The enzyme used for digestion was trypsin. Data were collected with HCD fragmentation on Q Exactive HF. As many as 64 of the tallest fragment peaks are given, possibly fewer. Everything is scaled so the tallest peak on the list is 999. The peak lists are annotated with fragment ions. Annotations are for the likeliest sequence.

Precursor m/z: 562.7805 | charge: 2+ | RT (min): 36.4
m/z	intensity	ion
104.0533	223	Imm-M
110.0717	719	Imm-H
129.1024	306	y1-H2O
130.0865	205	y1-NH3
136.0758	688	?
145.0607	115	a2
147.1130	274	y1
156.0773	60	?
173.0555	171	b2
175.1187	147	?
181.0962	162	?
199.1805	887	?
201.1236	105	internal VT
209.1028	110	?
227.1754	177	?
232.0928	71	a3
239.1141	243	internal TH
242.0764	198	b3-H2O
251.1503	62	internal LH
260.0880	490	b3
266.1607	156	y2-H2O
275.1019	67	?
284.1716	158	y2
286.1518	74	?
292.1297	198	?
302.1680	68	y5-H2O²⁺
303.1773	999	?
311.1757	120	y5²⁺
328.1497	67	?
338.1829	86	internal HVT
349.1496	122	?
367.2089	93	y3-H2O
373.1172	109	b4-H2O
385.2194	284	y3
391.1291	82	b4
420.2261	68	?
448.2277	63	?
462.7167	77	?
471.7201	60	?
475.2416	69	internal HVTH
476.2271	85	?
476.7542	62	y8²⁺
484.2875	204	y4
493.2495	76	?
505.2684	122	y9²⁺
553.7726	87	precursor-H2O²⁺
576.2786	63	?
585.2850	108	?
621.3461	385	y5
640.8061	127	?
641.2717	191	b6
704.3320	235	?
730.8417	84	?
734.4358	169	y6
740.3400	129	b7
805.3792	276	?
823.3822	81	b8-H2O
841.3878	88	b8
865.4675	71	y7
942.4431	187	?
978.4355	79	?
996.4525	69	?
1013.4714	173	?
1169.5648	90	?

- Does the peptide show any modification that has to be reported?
  None to report.

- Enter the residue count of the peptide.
  10 amino acid residues.

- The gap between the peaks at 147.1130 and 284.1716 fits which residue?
  A residue mass of 137.0589, that of histidine (H), matches the observed gap of 137.0586.

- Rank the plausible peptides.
  DGSMLHVTHK
Assignment confidence: 99%

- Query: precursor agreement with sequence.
  The m/z calculates to 562.7795, so the error is +1.8 ppm.

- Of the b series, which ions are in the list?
  b2, b3, b4, b6, b7 and b8.

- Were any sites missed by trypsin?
  None present.

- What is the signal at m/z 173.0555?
  m/z: 173.0555 | Ion: b2 | Description: the first 2 residues (DG), charge 1+